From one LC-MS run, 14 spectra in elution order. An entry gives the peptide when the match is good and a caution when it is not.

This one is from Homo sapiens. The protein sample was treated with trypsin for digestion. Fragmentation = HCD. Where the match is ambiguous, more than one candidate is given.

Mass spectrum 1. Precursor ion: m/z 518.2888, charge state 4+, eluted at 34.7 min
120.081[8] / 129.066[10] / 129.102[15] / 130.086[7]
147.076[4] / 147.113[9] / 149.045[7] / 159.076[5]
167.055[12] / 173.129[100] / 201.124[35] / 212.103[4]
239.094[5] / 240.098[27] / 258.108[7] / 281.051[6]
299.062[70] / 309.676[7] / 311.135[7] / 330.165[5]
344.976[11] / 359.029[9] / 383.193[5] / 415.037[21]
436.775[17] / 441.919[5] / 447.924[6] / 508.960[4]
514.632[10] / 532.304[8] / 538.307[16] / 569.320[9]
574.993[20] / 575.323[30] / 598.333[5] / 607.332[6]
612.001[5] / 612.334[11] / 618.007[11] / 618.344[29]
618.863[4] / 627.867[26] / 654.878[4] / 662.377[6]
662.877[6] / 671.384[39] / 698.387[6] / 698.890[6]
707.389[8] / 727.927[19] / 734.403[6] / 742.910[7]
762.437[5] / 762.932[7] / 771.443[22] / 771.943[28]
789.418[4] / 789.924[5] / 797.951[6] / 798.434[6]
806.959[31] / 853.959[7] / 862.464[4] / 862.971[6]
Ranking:
1. SLEQASLSPLGDRRPSTKK	confident
Modified residues: none | Matched intensity: 54% | Bonds covered: 9 of 18
Marked peaks: 129.102 is y1-H2O, 130.086 is y1-NH3, 147.113 is y1, 159.076 is int(AS), 173.129 is a2, 201.124 is b2, 240.098 is int(EQ-H2O), 258.108 is int(EQ), 330.165 is b3, 383.193 is int(PLGD), 436.775 is y7(2+), 447.924 is y12(3+), 514.632 is y14(3+), 538.307 is y15(3+), 618.863 is y11-H2O(2+), 627.867 is y11(2+), 662.377 is y12-H2O(2+), 662.877 is y12-NH3(2+), 671.384 is y12(2+), 727.927 is y13(2+), 762.437 is y14-H2O(2+), 762.932 is y14-NH3(2+), 771.443 is y14(2+), 771.943 is y14(2+) M+1, 797.951 is y15-H2O(2+), 806.959 is y15(2+)

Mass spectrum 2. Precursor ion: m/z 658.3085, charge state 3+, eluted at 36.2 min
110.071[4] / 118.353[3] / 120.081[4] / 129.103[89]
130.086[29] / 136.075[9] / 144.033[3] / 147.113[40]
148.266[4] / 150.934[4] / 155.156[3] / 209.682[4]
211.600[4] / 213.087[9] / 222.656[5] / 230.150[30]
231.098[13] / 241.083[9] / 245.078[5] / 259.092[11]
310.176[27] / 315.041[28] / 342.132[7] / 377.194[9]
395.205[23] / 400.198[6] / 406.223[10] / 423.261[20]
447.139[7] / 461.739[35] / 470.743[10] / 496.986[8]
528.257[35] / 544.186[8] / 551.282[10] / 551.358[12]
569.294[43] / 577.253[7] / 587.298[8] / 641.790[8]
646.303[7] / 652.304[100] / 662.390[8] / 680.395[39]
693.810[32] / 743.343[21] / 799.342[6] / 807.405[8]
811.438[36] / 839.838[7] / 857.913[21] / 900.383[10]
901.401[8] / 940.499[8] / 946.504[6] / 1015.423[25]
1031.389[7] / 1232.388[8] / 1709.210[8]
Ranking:
1. EETKVSEDDEMEKLYK	confident
Modified residues: none | Matched intensity: 76% | Bonds covered: 11 of 15
Marked peaks: 129.103 is y1-H2O, 130.086 is y1-NH3, 136.075 is imm(Y), 147.113 is y1, 230.150 is int(TK), 231.098 is a2, 241.083 is b2-H2O, 245.078 is int(ED), 259.092 is b2, 310.176 is y2, 342.132 is b3-H2O, 406.223 is y6(2+), 423.261 is y3, 447.139 is int(SEDD), 461.739 is y7-H2O(2+), 470.743 is y7(2+), 528.257 is y8(2+), 551.358 is y4, 569.294 is b5-H2O, 577.253 is y9-NH3(2+), 587.298 is b5, 652.304 is prec-H2O(3+), 662.390 is y5-H2O, 680.395 is y5, 693.810 is y11(2+), 743.343 is y12(2+), 811.438 is y6, 857.913 is y14(2+), 1015.423 is b9-H2O

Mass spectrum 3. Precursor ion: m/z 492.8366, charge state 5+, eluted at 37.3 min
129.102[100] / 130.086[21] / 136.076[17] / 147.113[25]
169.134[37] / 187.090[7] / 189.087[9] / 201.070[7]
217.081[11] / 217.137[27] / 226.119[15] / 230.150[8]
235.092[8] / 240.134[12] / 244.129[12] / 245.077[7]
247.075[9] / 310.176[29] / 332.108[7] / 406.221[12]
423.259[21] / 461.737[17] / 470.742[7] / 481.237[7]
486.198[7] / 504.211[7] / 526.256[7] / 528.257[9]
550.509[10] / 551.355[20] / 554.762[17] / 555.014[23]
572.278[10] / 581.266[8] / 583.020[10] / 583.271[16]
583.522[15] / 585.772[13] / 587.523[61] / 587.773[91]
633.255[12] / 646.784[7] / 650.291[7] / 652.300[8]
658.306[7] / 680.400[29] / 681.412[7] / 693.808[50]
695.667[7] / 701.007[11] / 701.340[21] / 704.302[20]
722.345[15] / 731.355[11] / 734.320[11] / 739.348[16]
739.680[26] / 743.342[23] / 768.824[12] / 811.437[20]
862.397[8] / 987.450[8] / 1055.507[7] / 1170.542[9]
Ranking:
1. IMDKEETKVSEDDEMEKLYK	confident
Modified residues: none | Matched intensity: 51% | Bonds covered: 16 of 19
Marked peaks: 129.102 is y1-H2O, 130.086 is y1-NH3, 136.076 is imm(Y), 147.113 is y1, 217.137 is a2, 310.176 is y2, 332.108 is int(SED), 406.221 is y6(2+), 423.259 is y3, 461.737 is y7-H2O(2+), 470.742 is y7(2+), 504.211 is int(MDKE), 528.257 is y8(2+), 551.355 is y4, 572.278 is y14(3+), 585.772 is y9(2+), 650.291 is y10(2+), 658.306 is y16(3+), 680.400 is y5, 693.808 is y11(2+), 701.007 is y17(3+), 701.340 is y17(3+) M+1, 739.348 is y18(3+), 739.680 is y18(3+) M+1, 743.342 is y12(2+), 811.437 is y6, 1055.507 is y8, 1170.542 is y9

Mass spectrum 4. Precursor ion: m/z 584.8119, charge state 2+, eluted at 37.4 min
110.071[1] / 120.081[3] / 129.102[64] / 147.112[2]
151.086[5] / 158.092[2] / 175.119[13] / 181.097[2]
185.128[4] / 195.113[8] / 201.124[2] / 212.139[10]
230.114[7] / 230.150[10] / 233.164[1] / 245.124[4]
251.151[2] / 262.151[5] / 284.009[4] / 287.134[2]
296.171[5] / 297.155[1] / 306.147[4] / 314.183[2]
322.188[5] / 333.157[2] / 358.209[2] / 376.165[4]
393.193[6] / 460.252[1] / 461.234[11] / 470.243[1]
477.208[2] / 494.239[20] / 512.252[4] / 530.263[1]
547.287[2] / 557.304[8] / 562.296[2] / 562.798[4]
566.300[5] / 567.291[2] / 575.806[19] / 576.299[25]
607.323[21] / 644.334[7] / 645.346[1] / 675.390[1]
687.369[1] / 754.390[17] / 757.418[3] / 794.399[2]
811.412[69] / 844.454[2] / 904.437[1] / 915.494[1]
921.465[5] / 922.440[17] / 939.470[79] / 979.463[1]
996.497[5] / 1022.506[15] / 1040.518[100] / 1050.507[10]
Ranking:
1. KTQGFLTMSR	confident
Modified residues: none | Matched intensity: 74% | Bonds covered: 9 of 9
Marked peaks: 120.081 is imm(F), 158.092 is y1-NH3, 175.119 is y1, 212.139 is b2-H2O, 230.114 is int(TQ), 230.150 is b2, 245.124 is y2-NH3, 262.151 is y2, 287.134 is int(TQG), 333.157 is int(QGF), 358.209 is b3, 376.165 is y3-NH3, 393.193 is y3, 461.234 is y8-H2O(2+), 470.243 is y8(2+), 477.208 is y4-NH3, 494.239 is y4, 512.252 is y9-NH3(2+), 562.296 is b5, 575.806 is prec-H2O(2+), 576.299 is prec-NH3(2+), 607.323 is y5, 754.390 is y6, 811.412 is y7, 921.465 is y8-H2O, 922.440 is y8-NH3, 939.470 is y8, 1022.506 is y9-H2O, 1040.518 is y9

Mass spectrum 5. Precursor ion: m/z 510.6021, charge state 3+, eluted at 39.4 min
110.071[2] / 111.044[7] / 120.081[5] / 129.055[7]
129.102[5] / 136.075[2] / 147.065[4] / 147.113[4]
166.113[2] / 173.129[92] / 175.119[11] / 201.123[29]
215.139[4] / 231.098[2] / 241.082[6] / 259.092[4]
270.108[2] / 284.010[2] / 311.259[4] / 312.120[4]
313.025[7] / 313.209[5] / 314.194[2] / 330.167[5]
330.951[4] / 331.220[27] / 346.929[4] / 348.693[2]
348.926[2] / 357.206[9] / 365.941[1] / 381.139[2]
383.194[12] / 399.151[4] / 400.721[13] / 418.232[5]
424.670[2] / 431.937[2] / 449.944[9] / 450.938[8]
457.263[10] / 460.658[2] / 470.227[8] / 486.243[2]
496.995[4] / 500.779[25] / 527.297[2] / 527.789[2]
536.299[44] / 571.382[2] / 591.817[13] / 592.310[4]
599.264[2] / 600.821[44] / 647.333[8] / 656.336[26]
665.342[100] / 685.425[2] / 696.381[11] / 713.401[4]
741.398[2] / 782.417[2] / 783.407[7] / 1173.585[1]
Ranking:
1. SLEQ[+0.9840]ASLSPLGDRR	confident
Modified residues: deamidation on Q4 | Matched intensity: 79% | Bonds covered: 9 of 13
Marked peaks: 166.113 is y2(2+), 173.129 is a2, 175.119 is y1, 201.123 is b2, 231.098 is int(EQ[+0.9840]-CO), 241.082 is int(EQ[+0.9840]-H2O), 259.092 is int(EQ[+0.9840]), 313.209 is y2-H2O, 314.194 is y2-NH3, 330.167 is b3, 331.220 is y2, 348.693 is y6-NH3(2+), 357.206 is y6(2+), 383.194 is int(PLGD), 400.721 is y7(2+), 457.263 is y8(2+), 486.243 is y4-NH3, 500.779 is y9(2+), 527.297 is y10-H2O(2+), 527.789 is y10-NH3(2+), 536.299 is y10(2+), 591.817 is y11-H2O(2+), 592.310 is y11-NH3(2+), 599.264 is b6-H2O, 600.821 is y11(2+), 656.336 is y12-H2O(2+), 665.342 is y12(2+), 696.381 is y6-NH3, 713.401 is y6, 783.407 is y7-NH3

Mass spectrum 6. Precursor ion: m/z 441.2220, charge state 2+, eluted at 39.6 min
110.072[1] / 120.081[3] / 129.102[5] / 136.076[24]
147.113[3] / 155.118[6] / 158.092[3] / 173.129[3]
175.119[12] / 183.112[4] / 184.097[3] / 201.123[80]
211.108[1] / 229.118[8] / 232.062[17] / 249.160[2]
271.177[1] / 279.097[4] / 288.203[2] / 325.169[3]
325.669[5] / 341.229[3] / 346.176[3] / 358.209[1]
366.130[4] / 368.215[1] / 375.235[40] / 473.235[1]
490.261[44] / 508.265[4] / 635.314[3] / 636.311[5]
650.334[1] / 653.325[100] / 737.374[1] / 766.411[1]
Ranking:
1. N[+0.9840]LYDSIR	confident
Modified residues: deamidation on N1 | Matched intensity: 82% | Bonds covered: 6 of 6 | Protein: Cytohesin-2 (CYTH2, Q99418)
Marked peaks: 136.076 is imm(Y), 158.092 is y1-NH3, 175.119 is y1, 201.123 is a2, 211.108 is b2-H2O, 229.118 is b2, 271.177 is y2-NH3, 279.097 is int(YD), 288.203 is y2, 358.209 is y3-NH3, 366.130 is int(YDS), 375.235 is y3, 473.235 is y4-NH3, 490.261 is y4, 635.314 is y5-H2O, 653.325 is y5, 766.411 is y6

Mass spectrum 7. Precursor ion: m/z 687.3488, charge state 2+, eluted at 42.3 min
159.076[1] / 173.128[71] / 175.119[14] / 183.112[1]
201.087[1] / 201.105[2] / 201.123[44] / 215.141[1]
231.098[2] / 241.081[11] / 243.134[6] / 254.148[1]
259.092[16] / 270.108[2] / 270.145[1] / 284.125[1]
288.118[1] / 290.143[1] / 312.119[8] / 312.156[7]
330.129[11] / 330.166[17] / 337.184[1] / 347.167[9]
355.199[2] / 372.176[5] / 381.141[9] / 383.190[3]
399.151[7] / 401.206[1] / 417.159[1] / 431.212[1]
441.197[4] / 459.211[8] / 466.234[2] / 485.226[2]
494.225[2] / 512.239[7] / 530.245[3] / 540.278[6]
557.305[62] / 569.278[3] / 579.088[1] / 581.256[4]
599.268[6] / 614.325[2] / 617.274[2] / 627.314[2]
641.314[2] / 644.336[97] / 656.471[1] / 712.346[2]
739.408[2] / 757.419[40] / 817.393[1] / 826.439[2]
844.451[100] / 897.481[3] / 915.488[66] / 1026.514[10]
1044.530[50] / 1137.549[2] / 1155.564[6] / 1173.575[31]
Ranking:
1. SLEQ[+0.9840]ASLSPLGDR	confident
Modified residues: deamidation on Q4 | Matched intensity: 95% | Bonds covered: 10 of 12
Marked peaks: 159.076 is int(AS), 173.128 is a2, 175.119 is y1, 183.112 is b2-H2O, 201.087 is int(Q[+0.9840]A), 201.123 is b2, 215.141 is int(LE-CO), 231.098 is int(EQ[+0.9840]-CO), 241.081 is int(EQ[+0.9840]-H2O), 243.134 is int(LE), 259.092 is int(EQ[+0.9840]), 270.108 is int(Q[+0.9840]AS-H2O), 288.118 is int(Q[+0.9840]AS), 290.143 is y2, 312.119 is int(EQ[+0.9840]A-H2O), 312.156 is b3-H2O, 330.129 is int(EQ[+0.9840]A), 330.166 is b3, 347.167 is y3, 355.199 is int(SPLG), 372.176 is int(LEQ[+0.9840]), 383.190 is int(PLGD), 401.206 is int(Q[+0.9840]ASL), 417.159 is int(EQ[+0.9840]AS), 431.212 is a4, 441.197 is b4-H2O, 459.211 is b4, 512.239 is b5-H2O, 530.245 is b5, 540.278 is y5-NH3, 557.305 is y5, 599.268 is b6-H2O, 617.274 is b6, 627.314 is y6-NH3, 644.336 is y6, 712.346 is b7-H2O, 739.408 is y7-H2O, 757.419 is y7, 817.393 is b8, 826.439 is y8-H2O, 844.451 is y8, 897.481 is y9-H2O, 915.488 is y9, 1026.514 is y10-H2O, 1044.530 is y10, 1155.564 is y11-H2O, 1173.575 is y11

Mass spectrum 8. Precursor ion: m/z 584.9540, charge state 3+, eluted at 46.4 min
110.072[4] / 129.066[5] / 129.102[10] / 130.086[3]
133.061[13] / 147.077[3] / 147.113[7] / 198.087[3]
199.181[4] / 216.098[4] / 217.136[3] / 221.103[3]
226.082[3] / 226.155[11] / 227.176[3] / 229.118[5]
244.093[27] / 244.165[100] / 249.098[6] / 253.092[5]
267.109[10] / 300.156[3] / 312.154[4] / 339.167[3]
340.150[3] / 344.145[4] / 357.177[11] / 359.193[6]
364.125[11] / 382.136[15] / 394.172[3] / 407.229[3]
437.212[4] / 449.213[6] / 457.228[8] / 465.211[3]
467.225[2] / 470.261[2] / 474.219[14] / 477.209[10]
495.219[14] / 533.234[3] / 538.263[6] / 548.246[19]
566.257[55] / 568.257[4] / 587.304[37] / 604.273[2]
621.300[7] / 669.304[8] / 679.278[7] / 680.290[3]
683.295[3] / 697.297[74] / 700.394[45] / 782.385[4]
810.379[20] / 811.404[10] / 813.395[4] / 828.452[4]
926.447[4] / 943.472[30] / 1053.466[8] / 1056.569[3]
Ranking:
1. EHDLAMIN[+0.9840]QLLDDPK	leaning
2. EHDLAMINQ[+0.9840]LLDDPK	doubtful
The doubt is over which residue is modified.
Marked peaks for the first candidate: 110.072 is imm(H), 129.102 is y1-H2O, 130.086 is y1-NH3, 147.113 is y1, 199.181 is int(LL-CO), 216.098 is int(N[+0.9840]Q-CO), 226.155 is y2-H2O, 227.176 is int(LL), 229.118 is int(DL), 244.093 is int(N[+0.9840]Q), 244.165 is y2, 249.098 is b2-H2O, 253.092 is int(HD), 267.109 is b2, 300.156 is int(DLA), 340.150 is b6-H2O(2+), 344.145 is int(LDD), 357.177 is int(IN[+0.9840]Q), 359.193 is y3, 364.125 is b3-H2O, 382.136 is b3, 437.212 is int(HDLA), 457.228 is int(LLDD), 467.225 is a4, 470.261 is int(IN[+0.9840]QL), 474.219 is y4, 477.209 is b4-H2O, 495.219 is b4, 538.263 is a5, 548.246 is b5-H2O, 566.257 is b5, 587.304 is y5, 669.304 is a6, 697.297 is b6, 700.394 is y6, 782.385 is a7, 810.379 is b7, 828.452 is y7, 926.447 is y8-NH3, 943.472 is y8, 1053.466 is b9

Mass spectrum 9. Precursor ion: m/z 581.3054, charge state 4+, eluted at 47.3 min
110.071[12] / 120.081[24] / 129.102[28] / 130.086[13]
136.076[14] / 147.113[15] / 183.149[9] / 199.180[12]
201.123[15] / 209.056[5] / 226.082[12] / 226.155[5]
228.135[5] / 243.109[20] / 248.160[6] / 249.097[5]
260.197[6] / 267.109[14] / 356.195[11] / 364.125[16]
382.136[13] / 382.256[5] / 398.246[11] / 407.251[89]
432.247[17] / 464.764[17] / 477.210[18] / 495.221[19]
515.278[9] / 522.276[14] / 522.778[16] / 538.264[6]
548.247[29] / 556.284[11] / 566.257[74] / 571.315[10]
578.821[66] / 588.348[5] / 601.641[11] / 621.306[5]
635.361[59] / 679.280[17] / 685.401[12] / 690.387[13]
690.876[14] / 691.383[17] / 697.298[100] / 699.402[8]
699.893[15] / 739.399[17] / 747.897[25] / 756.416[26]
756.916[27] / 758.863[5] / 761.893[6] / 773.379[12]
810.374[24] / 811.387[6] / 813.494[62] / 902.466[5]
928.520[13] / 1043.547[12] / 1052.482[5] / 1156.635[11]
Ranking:
1. EHDLAMIN[+0.9840]QLLDDPKLTARK	tentative
2. EHDLAMINQ[+0.9840]LLDDPKLTARK	doubtful
The doubt is over which residue is modified.
Marked peaks for the first candidate: 110.071 is imm(H), 129.102 is y1-H2O, 130.086 is y1-NH3, 147.113 is y1, 249.097 is b2-H2O, 267.109 is b2, 364.125 is b3-H2O, 382.136 is b3, 477.210 is b4-H2O, 495.221 is b4, 538.264 is a5, 548.247 is b5-H2O, 566.257 is b5, 679.280 is b6-H2O, 697.298 is b6, 699.402 is y12(2+), 756.916 is y13(2+), 810.374 is b7

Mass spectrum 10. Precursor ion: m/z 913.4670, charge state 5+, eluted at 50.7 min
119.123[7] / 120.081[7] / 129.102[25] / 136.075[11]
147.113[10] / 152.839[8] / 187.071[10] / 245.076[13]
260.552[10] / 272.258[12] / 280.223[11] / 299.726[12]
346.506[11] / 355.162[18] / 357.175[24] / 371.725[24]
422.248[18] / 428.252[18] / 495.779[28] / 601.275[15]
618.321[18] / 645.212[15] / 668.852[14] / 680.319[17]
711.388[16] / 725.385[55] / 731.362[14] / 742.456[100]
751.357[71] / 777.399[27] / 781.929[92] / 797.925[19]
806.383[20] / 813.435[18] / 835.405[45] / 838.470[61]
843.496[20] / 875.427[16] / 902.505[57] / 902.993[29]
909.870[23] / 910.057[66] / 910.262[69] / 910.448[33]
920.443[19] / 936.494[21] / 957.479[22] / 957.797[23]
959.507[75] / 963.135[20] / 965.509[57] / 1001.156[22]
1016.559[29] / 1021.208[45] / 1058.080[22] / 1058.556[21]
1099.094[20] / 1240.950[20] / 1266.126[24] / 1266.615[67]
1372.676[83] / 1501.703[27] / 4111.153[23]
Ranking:
1. KYREWKVMNTLLIQDIYQQQRASPAPDDTDDTPQELKK via the M+1 peak	fairly confident
Modified residues: none | Matched intensity: 48% | Bonds covered: 13 of 37
Marked peaks: 129.102 is y1-H2O, 136.075 is imm(Y), 147.113 is y1, 355.162 is int(PQE), 357.175 is int(IQD), 371.725 is y6(2+), 422.248 is y7(2+), 495.779 is b7(2+), 618.321 is b9(2+), 668.852 is b10(2+), 725.385 is b11(2+), 742.456 is y6, 751.357 is y13(2+), 781.929 is b12(2+), 835.405 is y15(2+), 838.470 is b13(2+), 843.496 is y7, 902.505 is b14(2+), 909.870 is prec-NH3(5+), 920.443 is y24(3+), 963.135 is y25(3+), 1016.559 is b16(2+), 1021.208 is b25(3+), 1266.126 is y22(2+), 1501.703 is y13

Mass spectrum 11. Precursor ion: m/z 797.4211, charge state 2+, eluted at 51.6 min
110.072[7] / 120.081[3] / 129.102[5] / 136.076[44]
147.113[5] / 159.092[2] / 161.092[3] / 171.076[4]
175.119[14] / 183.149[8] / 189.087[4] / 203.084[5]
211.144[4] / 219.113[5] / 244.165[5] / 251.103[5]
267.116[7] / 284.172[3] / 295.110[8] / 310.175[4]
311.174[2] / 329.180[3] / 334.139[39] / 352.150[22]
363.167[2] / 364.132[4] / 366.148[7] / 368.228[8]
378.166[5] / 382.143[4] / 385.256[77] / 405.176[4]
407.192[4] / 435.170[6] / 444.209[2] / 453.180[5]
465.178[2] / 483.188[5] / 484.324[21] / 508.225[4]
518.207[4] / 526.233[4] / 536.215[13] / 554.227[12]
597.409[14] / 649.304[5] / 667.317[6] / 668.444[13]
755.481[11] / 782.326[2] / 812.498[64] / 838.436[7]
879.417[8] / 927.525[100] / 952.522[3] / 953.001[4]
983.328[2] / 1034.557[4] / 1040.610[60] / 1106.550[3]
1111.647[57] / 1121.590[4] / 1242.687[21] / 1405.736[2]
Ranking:
1. TSYMAIDGSALVPLR	confident
Modified residues: none | Matched intensity: 86% | Bonds covered: 12 of 14
Marked peaks: 136.076 is imm(Y), 161.092 is a2, 171.076 is b2-H2O, 175.119 is y1, 183.149 is int(PL-CO), 189.087 is b2, 203.084 is int(MA), 211.144 is int(PL), 251.103 is int(SY), 267.116 is int(YM-CO), 295.110 is int(YM), 329.180 is int(GSAL), 334.139 is b3-H2O, 352.150 is b3, 364.132 is int(SYM-H2O), 366.148 is int(YMA), 368.228 is y3-NH3, 382.143 is int(SYM), 385.256 is y3, 453.180 is int(SYMA), 465.178 is b4-H2O, 483.188 is b4, 484.324 is y4, 526.233 is a5, 536.215 is b5-H2O, 554.227 is b5, 597.409 is y5, 649.304 is b6-H2O, 667.317 is b6, 668.444 is y6, 755.481 is y7, 812.498 is y8, 927.525 is y9, 1040.610 is y10, 1111.647 is y11, 1242.687 is y12

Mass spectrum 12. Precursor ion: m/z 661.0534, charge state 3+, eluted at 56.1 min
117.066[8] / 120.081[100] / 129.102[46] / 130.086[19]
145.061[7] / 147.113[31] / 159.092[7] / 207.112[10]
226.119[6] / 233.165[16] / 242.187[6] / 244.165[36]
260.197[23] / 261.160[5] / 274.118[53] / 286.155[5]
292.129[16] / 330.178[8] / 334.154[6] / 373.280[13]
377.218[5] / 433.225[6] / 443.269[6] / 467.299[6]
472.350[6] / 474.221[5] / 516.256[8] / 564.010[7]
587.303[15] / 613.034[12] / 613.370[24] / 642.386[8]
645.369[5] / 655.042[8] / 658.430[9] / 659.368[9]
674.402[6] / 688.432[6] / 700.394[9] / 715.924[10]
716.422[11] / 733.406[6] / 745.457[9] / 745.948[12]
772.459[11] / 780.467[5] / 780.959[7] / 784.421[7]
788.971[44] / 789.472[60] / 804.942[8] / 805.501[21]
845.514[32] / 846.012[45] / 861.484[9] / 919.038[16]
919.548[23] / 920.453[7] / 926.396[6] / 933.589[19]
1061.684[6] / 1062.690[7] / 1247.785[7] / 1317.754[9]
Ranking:
1. GSFLSNKWKKFWVILK	confident
Modified residues: none | Matched intensity: 80% | Bonds covered: 14 of 15
Marked peaks: 117.066 is a2, 120.081 is imm(F), 129.102 is y1-H2O, 130.086 is y1-NH3, 145.061 is b2, 147.113 is y1, 159.092 is imm(W), 233.165 is int(FL-CO), 242.187 is y2-H2O, 260.197 is y2, 261.160 is int(FL), 274.118 is b3-H2O, 286.155 is int(WV), 292.129 is b3, 330.178 is int(SNK), 334.154 is int(FW), 373.280 is y3, 433.225 is int(FWV), 467.299 is y7(2+), 472.350 is y4, 516.256 is int(SNKW), 564.010 is y13(3+), 613.034 is y14(3+), 613.370 is y14(3+) M+1, 655.042 is prec-H2O(3+), 658.430 is y5, 688.432 is y10(2+), 745.457 is y11(2+), 780.467 is y12-NH3(2+), 788.971 is y12(2+), 789.472 is y12(2+) M+1, 804.942 is b13(2+), 805.501 is y6, 845.514 is y13(2+), 846.012 is y13(2+) M+1, 861.484 is b14(2+), 919.038 is y14(2+), 919.548 is y14(2+) M+1, 920.453 is b8, 933.589 is y7, 1061.684 is y8, 1062.690 is y8 M+1, 1247.785 is y9

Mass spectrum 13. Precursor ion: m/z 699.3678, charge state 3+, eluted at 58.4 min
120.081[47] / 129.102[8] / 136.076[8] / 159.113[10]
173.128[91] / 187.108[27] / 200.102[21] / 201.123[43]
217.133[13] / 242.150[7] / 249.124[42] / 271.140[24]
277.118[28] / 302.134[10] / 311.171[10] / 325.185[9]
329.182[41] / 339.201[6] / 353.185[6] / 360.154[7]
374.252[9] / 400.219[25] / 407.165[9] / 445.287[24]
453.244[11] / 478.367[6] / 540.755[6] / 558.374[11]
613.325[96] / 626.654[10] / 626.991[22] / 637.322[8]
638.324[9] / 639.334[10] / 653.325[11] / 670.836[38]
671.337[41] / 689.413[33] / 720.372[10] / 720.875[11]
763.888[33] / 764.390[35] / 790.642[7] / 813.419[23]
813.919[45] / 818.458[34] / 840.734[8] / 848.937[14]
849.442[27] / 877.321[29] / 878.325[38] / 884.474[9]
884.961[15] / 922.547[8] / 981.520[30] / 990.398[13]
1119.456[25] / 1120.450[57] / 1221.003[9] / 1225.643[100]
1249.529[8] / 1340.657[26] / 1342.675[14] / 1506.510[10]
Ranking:
1. SIQAAVSVDPFYEMLAARK	confident
Modified residues: none | Matched intensity: 70% | Bonds covered: 14 of 18 | Protein: Cytohesin-2 (CYTH2, Q99418)
Marked peaks: 120.081 is imm(F), 129.102 is y1-H2O, 136.076 is imm(Y), 159.113 is int(VS-CO), 173.128 is a2, 187.108 is int(VS), 200.102 is int(QA), 201.123 is b2, 242.150 is int(IQ), 271.140 is int(QAA), 302.134 is int(SVD), 311.171 is b3-H2O, 329.182 is b3, 360.154 is int(DPF), 374.252 is y3, 400.219 is b4, 445.287 is y4, 453.244 is b5-H2O, 558.374 is y5, 613.325 is y10(2+), 670.836 is y11(2+), 671.337 is y11(2+) M+1, 689.413 is y6, 720.372 is y12(2+), 720.875 is y12(2+) M+1, 763.888 is y13(2+), 764.390 is y13(2+) M+1, 813.419 is y14(2+), 813.919 is y14(2+) M+1, 818.458 is y7, 848.937 is y15(2+), 849.442 is y15(2+) M+1, 981.520 is y8, 1225.643 is y10, 1340.657 is y11

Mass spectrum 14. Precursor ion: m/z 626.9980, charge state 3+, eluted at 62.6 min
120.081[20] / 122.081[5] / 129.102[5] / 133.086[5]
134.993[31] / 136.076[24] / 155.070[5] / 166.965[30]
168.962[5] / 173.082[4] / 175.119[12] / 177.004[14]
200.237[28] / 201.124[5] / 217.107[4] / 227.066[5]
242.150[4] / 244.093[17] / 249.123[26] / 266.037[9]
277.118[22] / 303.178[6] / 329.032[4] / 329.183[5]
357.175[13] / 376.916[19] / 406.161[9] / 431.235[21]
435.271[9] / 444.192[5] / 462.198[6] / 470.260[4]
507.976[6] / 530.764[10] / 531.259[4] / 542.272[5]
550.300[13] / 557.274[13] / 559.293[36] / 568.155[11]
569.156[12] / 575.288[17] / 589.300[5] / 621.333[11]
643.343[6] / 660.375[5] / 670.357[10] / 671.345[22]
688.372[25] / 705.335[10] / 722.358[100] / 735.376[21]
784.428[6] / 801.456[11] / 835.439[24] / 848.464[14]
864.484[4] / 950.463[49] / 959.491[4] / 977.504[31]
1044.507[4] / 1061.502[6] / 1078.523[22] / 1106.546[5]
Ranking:
1. VM[+15.9949]NTLLIQDIYQQQR	confident
Modified residues: oxidation on M2 | Matched intensity: 54% | Bonds covered: 11 of 14
Marked peaks: 136.076 is imm(Y), 175.119 is y1, 242.150 is int(IQ), 244.093 is int(QD), 303.178 is y2, 329.183 is int(NTL), 357.175 is int(IQD), 431.235 is y3, 444.192 is b4-H2O, 462.198 is b4, 470.260 is int(LIQD), 530.764 is y8-H2O(2+), 531.259 is y8-NH3(2+), 542.272 is y4-NH3, 557.274 is b5-H2O, 559.293 is y4, 575.288 is b5, 660.375 is a6, 670.357 is b6-H2O, 671.345 is b6-NH3, 688.372 is b6, 705.335 is y5-NH3, 722.358 is y5, 784.428 is b7-NH3, 801.456 is b7, 835.439 is y6, 950.463 is y7, 1061.502 is y8-NH3, 1078.523 is y8